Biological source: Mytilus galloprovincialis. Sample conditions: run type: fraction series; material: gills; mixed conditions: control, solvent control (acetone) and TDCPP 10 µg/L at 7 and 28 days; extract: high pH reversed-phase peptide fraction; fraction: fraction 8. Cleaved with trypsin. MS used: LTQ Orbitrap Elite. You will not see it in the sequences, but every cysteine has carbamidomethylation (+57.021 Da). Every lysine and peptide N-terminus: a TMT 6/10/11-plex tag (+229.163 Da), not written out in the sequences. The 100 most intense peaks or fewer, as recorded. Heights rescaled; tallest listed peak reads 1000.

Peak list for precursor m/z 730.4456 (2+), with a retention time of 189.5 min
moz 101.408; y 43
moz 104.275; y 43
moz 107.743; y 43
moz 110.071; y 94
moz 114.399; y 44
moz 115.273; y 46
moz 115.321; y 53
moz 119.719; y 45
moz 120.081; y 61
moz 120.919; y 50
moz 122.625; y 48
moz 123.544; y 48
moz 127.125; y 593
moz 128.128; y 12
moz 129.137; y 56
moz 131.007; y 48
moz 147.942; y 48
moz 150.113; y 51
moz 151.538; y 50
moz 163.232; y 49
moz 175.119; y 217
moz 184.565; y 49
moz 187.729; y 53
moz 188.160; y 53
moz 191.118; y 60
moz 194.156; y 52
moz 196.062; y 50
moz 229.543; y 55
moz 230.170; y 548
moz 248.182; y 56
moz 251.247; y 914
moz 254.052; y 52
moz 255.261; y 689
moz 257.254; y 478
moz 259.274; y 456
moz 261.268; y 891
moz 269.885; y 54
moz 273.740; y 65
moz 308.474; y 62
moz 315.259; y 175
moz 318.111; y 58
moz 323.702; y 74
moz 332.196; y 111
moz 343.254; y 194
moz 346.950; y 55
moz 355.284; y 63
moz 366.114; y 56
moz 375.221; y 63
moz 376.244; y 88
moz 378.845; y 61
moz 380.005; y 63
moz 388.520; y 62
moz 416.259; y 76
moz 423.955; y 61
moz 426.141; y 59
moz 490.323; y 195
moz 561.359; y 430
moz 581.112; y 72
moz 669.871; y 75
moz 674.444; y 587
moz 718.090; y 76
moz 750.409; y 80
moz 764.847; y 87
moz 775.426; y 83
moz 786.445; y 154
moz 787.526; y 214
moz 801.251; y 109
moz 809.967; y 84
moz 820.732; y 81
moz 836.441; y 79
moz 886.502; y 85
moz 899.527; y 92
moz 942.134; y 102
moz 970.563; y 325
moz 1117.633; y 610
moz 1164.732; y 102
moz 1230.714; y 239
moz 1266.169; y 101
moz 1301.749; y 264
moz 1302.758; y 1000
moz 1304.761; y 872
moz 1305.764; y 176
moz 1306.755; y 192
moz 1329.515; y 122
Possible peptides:
1) LFAIIQEQLR - 99%
Modified residues: only the fixed ones; Theoretical neutral mass: 1458.8761 Da; Precursor error: +0.3 ppm; Bonds covered: 7 of 9; Neutral mass: 1458.877 Da; Order taken from the database: Q6-E7, Q8-L9
Identified fragments:
175.12 y1
416.26 y3
786.45 y6
899.53 y7
970.56 y8
1117.63 y9
343.25 b1
490.32 b2
561.36 b3
674.44 b4
787.53 b5
315.26 a1
332.20 internal-FAI
120.08 Imm-F
230.17 whole tag
127.13 reporter ion
128.13 reporter ion
129.14 reporter ion